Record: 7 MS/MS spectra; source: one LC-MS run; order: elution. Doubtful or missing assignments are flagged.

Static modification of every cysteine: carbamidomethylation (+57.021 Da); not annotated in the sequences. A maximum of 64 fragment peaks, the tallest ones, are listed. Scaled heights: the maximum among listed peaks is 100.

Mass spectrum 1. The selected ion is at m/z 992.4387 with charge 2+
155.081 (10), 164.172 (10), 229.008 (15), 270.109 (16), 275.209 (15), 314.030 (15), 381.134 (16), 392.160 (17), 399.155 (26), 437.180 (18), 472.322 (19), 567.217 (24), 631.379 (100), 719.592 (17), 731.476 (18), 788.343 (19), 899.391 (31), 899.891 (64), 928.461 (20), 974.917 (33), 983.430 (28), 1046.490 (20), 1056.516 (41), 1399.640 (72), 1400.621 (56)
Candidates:
#1 GQGPDEPMDGASGENEHKK selected as M+1, probability 90%
Mods: none | Bond coverage: 5 of 18 | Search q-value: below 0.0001 | Source protein: Inositol 1,4,5-trisphosphate-gated calcium channel ITPR1 (Itpr1, P11881) | Organism: Mus musculus | Residues the ladder does not order: G1-Q2, G3-E6, P7-D9, G10-A11, S12-H17
Assigned peaks: y2 = 275.209; y8 = 928.461; y10 = 1056.516; y13 = 1399.640; y17++ = 899.391; b5-H2O = 437.180; b6-NH3 = 567.217; parent-NH3++ = 983.430; internal GPD = 270.109; internal GPDE = 399.155; y17++ iso1 = 899.891

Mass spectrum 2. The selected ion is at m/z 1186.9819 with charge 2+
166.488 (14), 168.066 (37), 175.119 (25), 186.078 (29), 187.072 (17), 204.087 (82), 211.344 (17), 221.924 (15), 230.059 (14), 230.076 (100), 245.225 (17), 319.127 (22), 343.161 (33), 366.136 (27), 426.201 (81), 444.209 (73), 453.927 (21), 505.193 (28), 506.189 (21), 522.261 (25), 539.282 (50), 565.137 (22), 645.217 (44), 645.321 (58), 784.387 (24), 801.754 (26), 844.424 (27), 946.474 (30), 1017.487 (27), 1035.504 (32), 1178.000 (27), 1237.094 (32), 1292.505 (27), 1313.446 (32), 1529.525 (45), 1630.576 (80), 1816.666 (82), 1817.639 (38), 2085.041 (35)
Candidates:
#1 DNLTLWTSENQGDEGDAGEGEN and a sodium ion in place of a proton (+21.982 Da), position not fixed by the fragments, probability 40%
Assigned peaks: y3 = 319.127; y5 = 505.193; y13 = 1313.446; y15 = 1529.525; y16 = 1630.576; y17 = 1816.666; b2 = 230.076; b3 = 343.161; b4 = 444.209; b7 = 844.424; b4-H2O = 426.201; b5-H2O = 539.282; internal EG = 187.072

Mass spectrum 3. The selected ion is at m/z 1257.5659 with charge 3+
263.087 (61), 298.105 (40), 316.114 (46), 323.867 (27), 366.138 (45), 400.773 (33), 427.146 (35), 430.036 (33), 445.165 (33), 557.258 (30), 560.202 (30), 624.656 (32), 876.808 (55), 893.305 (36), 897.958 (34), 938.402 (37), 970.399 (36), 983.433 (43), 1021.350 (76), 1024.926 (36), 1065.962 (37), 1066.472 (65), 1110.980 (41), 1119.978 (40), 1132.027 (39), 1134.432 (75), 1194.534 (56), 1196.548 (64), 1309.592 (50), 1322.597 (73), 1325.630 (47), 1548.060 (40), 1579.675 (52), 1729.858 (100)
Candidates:
#1 AACEQLHQQQQQQ[Deamidated]QEETTAATLLLQGEEEGEED, probability 30%
#2 AACEQLHQQQQQ[Deamidated]QQEETTAATLLLQGEEEGEED, probability 25%
#3 AACEQLHQQQQQQQEETTAATLLLQGEEEGEED selected as M+1, probability 20%
#4 AACEQLHQQQQQQQ[Deamidated]EETTAATLLLQGEEEGEED, probability 10%
Source protein: Transcriptional activator protein Pur-alpha (Pura, P42669) | Organism: Mus musculus
Assigned peaks, taking the likeliest candidate: y2 = 263.087; y8 = 893.305; y9 = 1021.350; y10 = 1134.432; b8 = 938.402; b9 = 1066.472; b10 = 1194.534; b11 = 1322.597; b13 = 1579.675; b16++ = 983.433; b19++ = 1119.978; b17-H2O++ = 1024.926; b19-H2O++ = 1110.980; internal GEE-H2O = 298.105; internal GEE = 316.114

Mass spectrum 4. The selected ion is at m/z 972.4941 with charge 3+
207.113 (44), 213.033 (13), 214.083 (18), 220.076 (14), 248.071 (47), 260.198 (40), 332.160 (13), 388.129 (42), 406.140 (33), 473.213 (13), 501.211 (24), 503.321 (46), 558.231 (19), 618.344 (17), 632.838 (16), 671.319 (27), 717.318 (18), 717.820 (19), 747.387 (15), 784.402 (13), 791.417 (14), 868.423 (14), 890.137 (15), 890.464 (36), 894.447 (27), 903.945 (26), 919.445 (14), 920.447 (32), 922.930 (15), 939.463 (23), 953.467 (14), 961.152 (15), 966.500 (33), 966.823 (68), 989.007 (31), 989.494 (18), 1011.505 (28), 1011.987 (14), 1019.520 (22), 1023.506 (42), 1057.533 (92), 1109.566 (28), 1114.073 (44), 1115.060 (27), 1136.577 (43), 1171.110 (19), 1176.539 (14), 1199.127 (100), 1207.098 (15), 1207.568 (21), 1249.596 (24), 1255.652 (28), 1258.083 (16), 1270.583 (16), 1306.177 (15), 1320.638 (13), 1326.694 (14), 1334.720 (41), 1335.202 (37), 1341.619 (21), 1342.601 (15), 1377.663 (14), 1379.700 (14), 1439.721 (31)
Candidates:
#1 SCGTIGLIHAVANNQDKLEFEDGSVLK, probability 99%
Mods: only the fixed ones | Bond coverage: 19 of 26 | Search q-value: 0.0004 | Source protein: Ubiquitin carboxyl-terminal hydrolase isozyme L1 (Uchl1, Q9R0P9) | Organism: Mus musculus | Residues the ladder does not order: S1-C2, G6-L7, N13-Q15, G23-V25, L26-K27
Assigned peaks: y2 = 260.198; y5 = 503.321; y6 = 618.344; y7 = 747.387; y8 = 894.447; y9 = 1023.506; y10 = 1136.577; y11++ = 632.838; y12 = 1379.700; y15++ = 868.423; y16++ = 903.945; y17++ = 953.467; y18++ = 989.007; y19++ = 1057.533; y20++ = 1114.073; y22++ = 1199.127; y23++ = 1255.652; y24++ = 1306.177; y25++ = 1334.720; y25+++ = 890.137; b2 = 248.071; b4 = 406.140; b9 = 939.463; b11 = 1109.566; b19++ = 1011.505; b22++ = 1207.098; b4-H2O = 388.129; b5-H2O = 501.211; b6-H2O = 558.231; b7-H2O = 671.319; b8-H2O = 784.402; b24-NH3++ = 1270.583; a2 = 220.076; parent-H2O+++ = 966.500; parent-NH3+++ = 966.823; y25+++ iso1 = 890.464

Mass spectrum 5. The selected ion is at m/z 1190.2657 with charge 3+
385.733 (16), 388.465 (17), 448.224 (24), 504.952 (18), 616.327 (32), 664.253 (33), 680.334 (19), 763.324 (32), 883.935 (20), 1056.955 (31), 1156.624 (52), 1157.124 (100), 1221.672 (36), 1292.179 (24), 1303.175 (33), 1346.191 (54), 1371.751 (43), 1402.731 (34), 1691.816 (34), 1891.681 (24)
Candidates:
#1 GGQEEYVLSYEPVNQQEVNYTRPVIILGPM[Oxidation]K selected as M+2, probability 55%
Assigned peaks: y4 = 448.224; y20++ = 1156.624; y23++ = 1346.191; y24++ = 1402.731; b6 = 664.253; b7 = 763.324; y20++ iso1 = 1157.124

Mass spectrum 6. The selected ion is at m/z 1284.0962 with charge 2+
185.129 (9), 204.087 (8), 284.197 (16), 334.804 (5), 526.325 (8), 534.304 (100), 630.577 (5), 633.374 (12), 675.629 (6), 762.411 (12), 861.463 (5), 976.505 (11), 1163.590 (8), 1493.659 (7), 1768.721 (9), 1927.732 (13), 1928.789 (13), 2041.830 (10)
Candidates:
#1 ALVLELCCN[Deamidated]DESGEDVEVPYVR, probability 85%
Mods: deamidation on N9 | Bond coverage: 10 of 21 | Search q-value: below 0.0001 | Source protein: Ubiquitin-like modifier-activating enzyme 1 (Uba1, Q02053) | Organism: Mus musculus | Residues the ladder does not order: A1-L2, L4-E5, C8-N9, D10-E14, D15-V16, P19-R22
Assigned peaks: y4 = 534.304; y5 = 633.374; y6 = 762.411; y8 = 976.505; y13 = 1493.659; y15 = 1768.721; y16 = 1928.789; y17 = 2041.830; b2 = 185.129; b3 = 284.197; b5 = 526.325

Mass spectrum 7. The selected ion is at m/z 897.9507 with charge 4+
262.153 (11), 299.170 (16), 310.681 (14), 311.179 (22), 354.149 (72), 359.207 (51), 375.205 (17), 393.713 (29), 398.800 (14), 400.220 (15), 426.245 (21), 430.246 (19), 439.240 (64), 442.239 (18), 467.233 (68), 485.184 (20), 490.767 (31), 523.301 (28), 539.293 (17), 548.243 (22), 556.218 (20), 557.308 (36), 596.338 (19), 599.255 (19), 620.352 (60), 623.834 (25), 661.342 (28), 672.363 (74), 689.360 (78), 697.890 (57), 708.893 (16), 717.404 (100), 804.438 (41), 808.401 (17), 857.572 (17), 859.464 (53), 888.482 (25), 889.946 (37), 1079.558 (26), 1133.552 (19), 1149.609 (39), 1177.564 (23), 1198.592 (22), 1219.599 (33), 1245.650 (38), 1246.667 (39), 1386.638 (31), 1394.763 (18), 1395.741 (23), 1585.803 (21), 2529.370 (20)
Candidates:
#1 GIPPPPQTAPPPPPAPYYFDSGPPPTFSPPPPPGR selected as M+1, probability 90%
Mods: none | Bond coverage: 10 of 34 | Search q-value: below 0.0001 | Source protein: SH3 and multiple ankyrin repeat domains protein 3 (Shank3, Q4ACU6) | Organism: Mus musculus | Residues the ladder does not order: G1-A9, P13-G22, P25-F27, P32-R35
Assigned peaks: y4 = 426.245; y5 = 523.301; y5++ = 262.153; y6 = 620.352; y6++ = 310.681; y7 = 717.404; y7++ = 359.207; y8 = 804.438; y11 = 1149.609; y12 = 1246.667; y12++ = 623.834; y13++ = 672.363; y23++ = 1219.599; b9 = 859.464; y8-H2O++ = 393.713; internal PPPPPA = 557.308

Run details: The sample originates from Mus musculus. Conditions of this sample: material: brain tryptic digest; dose: 100 ng peptide injected. Digested with trypsin. Which instrument and fragmentation? Q Exactive and HCD.